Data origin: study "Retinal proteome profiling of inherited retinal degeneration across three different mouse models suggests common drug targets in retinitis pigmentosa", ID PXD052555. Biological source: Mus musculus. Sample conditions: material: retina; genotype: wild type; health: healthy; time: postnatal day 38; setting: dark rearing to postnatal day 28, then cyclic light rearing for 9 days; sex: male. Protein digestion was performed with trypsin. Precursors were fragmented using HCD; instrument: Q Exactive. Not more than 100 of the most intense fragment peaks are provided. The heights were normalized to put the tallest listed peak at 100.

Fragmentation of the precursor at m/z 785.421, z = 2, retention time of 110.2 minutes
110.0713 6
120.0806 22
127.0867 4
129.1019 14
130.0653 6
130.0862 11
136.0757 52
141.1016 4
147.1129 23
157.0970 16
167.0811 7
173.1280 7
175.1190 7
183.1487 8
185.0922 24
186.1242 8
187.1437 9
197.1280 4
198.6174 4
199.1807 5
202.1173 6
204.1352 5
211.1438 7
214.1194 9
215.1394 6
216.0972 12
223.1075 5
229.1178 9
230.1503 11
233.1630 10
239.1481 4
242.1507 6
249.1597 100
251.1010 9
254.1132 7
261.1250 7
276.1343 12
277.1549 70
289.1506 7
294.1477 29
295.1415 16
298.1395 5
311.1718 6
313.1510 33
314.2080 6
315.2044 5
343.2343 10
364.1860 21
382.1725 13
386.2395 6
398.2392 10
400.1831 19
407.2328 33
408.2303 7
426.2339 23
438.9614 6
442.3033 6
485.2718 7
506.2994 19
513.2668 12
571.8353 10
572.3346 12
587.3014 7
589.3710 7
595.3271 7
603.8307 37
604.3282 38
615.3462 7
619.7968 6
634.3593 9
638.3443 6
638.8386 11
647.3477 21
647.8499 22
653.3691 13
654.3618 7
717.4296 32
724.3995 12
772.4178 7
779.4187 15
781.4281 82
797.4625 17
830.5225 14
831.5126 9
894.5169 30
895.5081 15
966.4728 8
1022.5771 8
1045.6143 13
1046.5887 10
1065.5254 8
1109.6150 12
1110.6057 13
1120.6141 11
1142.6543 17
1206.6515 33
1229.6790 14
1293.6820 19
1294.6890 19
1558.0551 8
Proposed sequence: LYSPSQIGAFVLM(+15.99)K
Certainty: 99%
Next best: nothing close
Modified residues: oxidation on M13 | Chemical formula: C73H116N16O20S | Share of listed intensity explained: 72% | Protein match: Stress-70 protein, mitochondrial (Hspa9, P38647) | Position in protein: 160-173 | Precursor neutral mass: 1568.827 Da
Annotation: F immonium (120.0806), y1-H2O (129.1019), y1-NH3 (130.0862), Y immonium (136.0757), y1 (147.1129), internal SP-CO (157.0970), internal SP-H2O (167.0811), internal SP (185.0922), internal SQ (216.0972), internal YS-CO (223.1075), y2-CH4SO (230.1503), internal QI (242.1507), a2 (249.1597), internal YS (251.1010), internal LM(+15.99) (261.1250), internal GAF (276.1343), b2 (277.1549), y2 (294.1477), internal PSQ-H2O (295.1415), internal PSQ (313.1510), y3-CH4SO (343.2343), b3 (364.1860), internal SPSQ (400.1831), y3 (407.2328), internal PSQI (426.2339), y4-CH4SO (442.3033), y4 (506.2994), y11-CH4SO^2 (571.8353), y11-CH4SO^2 iso1 (572.3346), y5-CH4SO (589.3710), y11^2 (603.8307), y11^2 iso1 (604.3282), y12-CH4SO^2 (615.3462), y12-H2O^2 (638.3443), y12-NH3^2 (638.8386), y12^2 (647.3477), y12^2 iso1 (647.8499), y5 (653.3691), y7-CH4SO (717.4296), y6 (724.3995), y7 (781.4281), y8 (894.5169), y9 (1022.5771), y10 (1109.6150), y11-CH4SO (1142.6543), y11 (1206.6515), y12 (1293.6820), y12 iso1 (1294.6890)